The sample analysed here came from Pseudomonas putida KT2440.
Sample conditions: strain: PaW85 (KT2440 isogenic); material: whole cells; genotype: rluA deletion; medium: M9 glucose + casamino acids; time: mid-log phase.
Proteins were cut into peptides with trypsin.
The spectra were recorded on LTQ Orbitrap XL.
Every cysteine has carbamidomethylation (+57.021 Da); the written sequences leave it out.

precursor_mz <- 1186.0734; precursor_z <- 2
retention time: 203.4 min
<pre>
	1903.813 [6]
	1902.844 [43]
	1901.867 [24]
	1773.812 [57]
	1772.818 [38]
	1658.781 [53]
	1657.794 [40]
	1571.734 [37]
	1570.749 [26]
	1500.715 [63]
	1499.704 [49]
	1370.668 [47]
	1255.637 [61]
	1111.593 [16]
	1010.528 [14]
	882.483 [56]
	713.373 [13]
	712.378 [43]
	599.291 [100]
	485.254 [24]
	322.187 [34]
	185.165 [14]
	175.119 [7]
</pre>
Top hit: LVGSLEDSAEDGSTQGLINYFR
Confidence: 75%
Runners-up: IVGSLEDSAEDGSTQGLINYFR (prob. 25%)
I/L variants: identical fragment masses.
Neutral mass: 2370.132 Da
Peaks accounted for (best match):
175.119  y1
185.165  a2
322.187  y2
485.254  y3
599.291  y4
712.378  y5
882.483  y7
1010.528  y8
1111.593  y9
1255.637  y11
1370.668  y12
1499.704  y13
1500.715  y13 isotope
1570.749  y14
1657.794  y15
1772.818  y16
1773.812  y16 isotope
1901.867  y17